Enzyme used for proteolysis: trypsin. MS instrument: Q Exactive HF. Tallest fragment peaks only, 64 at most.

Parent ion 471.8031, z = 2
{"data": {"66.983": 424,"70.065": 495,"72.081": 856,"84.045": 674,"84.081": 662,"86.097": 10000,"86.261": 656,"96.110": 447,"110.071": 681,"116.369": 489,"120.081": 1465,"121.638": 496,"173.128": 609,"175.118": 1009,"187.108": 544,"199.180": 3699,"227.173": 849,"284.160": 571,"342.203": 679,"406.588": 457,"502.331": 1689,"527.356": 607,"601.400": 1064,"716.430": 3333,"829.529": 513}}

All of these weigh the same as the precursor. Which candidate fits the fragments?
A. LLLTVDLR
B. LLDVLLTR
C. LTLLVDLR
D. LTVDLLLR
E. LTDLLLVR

Best fit: B

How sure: firm
Fragment ions: 72.081 (imm(V)) | 86.097 (imm(L/I)) | 175.118 (y1) | 199.180 (a2) | 227.173 (b2) | 342.203 (b3) | 502.331 (y4) | 601.400 (y5) | 716.430 (y6) | 829.529 (y7)